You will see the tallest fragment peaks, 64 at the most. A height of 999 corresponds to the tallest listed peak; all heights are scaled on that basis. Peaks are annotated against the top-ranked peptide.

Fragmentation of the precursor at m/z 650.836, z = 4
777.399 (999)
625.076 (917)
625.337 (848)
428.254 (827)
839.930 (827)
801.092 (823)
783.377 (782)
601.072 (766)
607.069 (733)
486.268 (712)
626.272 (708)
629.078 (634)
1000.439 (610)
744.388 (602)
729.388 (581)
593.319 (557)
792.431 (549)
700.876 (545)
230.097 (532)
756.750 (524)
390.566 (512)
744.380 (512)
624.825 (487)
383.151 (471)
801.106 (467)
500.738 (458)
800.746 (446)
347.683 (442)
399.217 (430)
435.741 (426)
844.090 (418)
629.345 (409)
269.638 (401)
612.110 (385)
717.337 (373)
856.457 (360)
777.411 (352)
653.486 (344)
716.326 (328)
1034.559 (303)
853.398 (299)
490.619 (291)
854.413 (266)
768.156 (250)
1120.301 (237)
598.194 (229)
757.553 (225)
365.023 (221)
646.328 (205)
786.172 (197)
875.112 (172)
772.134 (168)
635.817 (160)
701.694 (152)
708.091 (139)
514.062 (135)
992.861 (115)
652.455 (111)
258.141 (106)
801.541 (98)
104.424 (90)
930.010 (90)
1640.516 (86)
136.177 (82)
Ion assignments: 716.33 y5; 853.40 y6 +H; 500.74 y7 2+ +F; 800.75 y20 3+; 435.74 b8 2+; 486.27 b9 2+ +T; 593.32 b11 2+ +VD; 700.88 b13 2+ +SK; 744.39 b14 2+ +S; 792.43 b15-NH3 2+; 646.33 p-H2O 4+
Suggested sequence: AEAVQKSRTVDSKSLFHYRQYS
Probability correct: 90%
PTMs: none
Chemical formula: C114H178N34O36
Theoretical neutral mass: 2599.3143 Da
Intensity explained: 19%
Source protein: Carbamoyl-phosphate synthase [ammonia], mitochondrial (Cps1, Q8C196)
Taxon: Mus musculus
Precursor neutral mass: 2599.315 Da

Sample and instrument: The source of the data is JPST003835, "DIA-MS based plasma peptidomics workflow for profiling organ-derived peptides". The analysed material came from Mus musculus. The sample: material: liver; extract: endogenous peptide extract. The peptides were analyzed without enzymatic digestion. MS instrument: timsTOF HT.